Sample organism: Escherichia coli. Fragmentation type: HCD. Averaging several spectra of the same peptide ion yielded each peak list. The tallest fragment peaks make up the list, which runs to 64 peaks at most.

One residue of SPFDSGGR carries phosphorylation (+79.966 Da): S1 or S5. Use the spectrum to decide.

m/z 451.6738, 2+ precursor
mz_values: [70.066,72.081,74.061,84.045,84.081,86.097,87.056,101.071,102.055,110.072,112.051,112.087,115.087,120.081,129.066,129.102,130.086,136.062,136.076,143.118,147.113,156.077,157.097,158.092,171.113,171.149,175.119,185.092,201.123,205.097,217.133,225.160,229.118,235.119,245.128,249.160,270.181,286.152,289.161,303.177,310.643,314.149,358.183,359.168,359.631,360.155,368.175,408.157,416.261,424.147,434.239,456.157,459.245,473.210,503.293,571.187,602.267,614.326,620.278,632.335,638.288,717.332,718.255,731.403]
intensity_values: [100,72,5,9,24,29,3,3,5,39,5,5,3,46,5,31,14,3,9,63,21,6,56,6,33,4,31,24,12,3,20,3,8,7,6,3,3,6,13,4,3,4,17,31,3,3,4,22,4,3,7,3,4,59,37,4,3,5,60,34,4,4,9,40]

When tested against b2+ at 185.092, y7++ at 408.157 and y6+ at 718.255, the placement at S5 holds and the placement at S1 does not. The modification is assigned to S5: SPFDS(ph)GGR.

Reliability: 0.99
Peak identities: 70.066 is Imm-P, 620.278 is y6-H3PO4+, 473.210 is y5-H3PO4+, 157.097 is a2+, 120.081 is Imm-F, 175.119 is y1+, 359.168 is y7-H3PO4++, 185.092 is b2+, 408.157 is y7++, 217.133 is internal-PF-CO, 358.183 is y4-H3PO4+, 289.161 is y3+, 718.255 is y6+, 245.128 is internal-PF, 158.092 is y1-NH3+, 112.087 is Imm-R-NH3, 314.149 is b3-H2O+, 717.332 is y7-H3PO4+, 571.187 is y5+, 360.155 is internal-PFD, 456.157 is y4+, 359.631 is y6++, 310.643 is y6-H3PO4++